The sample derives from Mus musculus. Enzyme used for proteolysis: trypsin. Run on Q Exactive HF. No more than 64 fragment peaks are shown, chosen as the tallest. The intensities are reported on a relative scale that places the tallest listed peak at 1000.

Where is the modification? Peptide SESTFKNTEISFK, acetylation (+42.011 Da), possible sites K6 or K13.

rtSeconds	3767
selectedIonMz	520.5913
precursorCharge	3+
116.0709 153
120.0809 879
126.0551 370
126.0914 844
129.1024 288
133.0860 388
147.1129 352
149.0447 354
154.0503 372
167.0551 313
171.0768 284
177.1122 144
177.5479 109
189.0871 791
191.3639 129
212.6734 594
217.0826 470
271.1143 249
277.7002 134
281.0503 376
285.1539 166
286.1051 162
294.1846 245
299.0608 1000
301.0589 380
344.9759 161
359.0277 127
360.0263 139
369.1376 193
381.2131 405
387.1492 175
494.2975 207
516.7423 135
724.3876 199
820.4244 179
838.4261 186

The ion evidence from y1 at 147.1129, y2 at 294.1846 and y3 at 381.2131 matches a modified K6 and not a modification on K13. The residue carrying it is K6: SESTFK(+42.01)NTEISFK.

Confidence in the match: secure, 99%
What each peak is: 120.0809: imm F, 126.0914: imm K(ac)-NH3, 189.0871: a2, 217.0826: b2, 381.2131: y3, 147.1129: y1, 129.1024: y1-H2O, 294.1846: y2, 494.2975: y4, 724.3876: y6, 838.4261: y7, 820.4244: y7-H2O, 387.1492: b4-H2O, 286.1051: b3-H2O